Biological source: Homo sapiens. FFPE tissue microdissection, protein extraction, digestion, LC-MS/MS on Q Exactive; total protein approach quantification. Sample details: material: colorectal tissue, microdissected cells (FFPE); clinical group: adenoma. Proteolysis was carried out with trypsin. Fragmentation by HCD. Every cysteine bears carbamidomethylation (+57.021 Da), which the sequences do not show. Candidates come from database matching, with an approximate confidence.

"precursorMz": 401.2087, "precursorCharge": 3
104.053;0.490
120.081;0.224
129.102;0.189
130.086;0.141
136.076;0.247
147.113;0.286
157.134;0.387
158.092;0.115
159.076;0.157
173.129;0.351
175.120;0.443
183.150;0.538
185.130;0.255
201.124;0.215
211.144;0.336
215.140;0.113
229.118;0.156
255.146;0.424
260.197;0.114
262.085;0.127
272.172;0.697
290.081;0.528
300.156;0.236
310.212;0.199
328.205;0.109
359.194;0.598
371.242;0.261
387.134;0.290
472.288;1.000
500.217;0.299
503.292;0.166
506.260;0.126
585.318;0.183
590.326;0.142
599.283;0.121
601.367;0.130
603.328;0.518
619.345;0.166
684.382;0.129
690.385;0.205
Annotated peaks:
175.120  y1
272.172  y2
371.242  y3
472.288  y4
603.328  y5
290.081  b2
387.134  b3
500.217  b4
599.283  b5
158.092  y1-NH3
255.146  y2-NH3
585.318  y5-H2O
684.382  y6-H2O
262.085  a2
173.129  int(TV-CO)
183.150  int(PI-CO)
201.124  int(TV)
211.144  int(PI)
310.212  int(PIV)
104.053  imm(M)
Putative IDs:
  CEPIVMTVPR	99%
Chemical formula: C51H88N14O15S2
Theoretical neutral mass: 1200.5995 Da
Backbone bonds with an ion: 8 of 9
From protein: Coronin-1B (CORO1B, Q9BR76)
Residues: 345-354
Protein's organism: Homo sapiens
Measured neutral mass: 1200.604 Da
Order taken from the database: C1-E2